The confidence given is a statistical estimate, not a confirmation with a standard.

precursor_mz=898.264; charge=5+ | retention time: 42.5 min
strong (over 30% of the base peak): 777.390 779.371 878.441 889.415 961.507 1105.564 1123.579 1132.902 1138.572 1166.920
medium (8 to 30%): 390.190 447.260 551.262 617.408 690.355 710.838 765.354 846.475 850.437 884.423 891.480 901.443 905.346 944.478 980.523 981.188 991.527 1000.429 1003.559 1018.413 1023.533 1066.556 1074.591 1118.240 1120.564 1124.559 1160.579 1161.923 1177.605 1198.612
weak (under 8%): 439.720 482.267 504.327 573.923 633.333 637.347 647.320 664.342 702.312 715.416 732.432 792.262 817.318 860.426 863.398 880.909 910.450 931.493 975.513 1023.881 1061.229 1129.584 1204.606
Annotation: y25(3+) 931.49, y26(3+) +F 980.52, b5 551.26, b6 +I 664.34, b7 +D 779.37, b7(2+) 390.19, b8 +V 878.44, b8(2+) 439.72, b9 +L 991.53, b10 +E 1120.56, b11 +G 1177.61, b13(2+) +NE 710.84, b6-17 647.32, b8-18 860.43, b11-17 1160.58, b13-17(2+) 702.31
Proposed sequence: LGEHNIDVLEGNEQFINAAK(+6.02)IITHPNFNGNTLDNDIMLIK(+6.02), 0.90
Modifications: a heavy SILAC label on K20 and a heavy SILAC label on K40
Backbone bonds with an ion: 10 of 39
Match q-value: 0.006
Protein match: Trypsin (P00761)
Species: Sus scrofa
Measured neutral mass: 4486.284 Da
Residues whose order the peaks leave open: L1-N5, N12-E13, I16-K40

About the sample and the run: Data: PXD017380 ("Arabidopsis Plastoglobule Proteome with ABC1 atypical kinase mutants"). Sample from Arabidopsis thaliana. Experimental condition: strain: Col-0; time: 2.5 weeks growth; medium: soil, 16 hour photoperiod. For digestion, trypsin was used. Acquisition instrument: Q Exactive.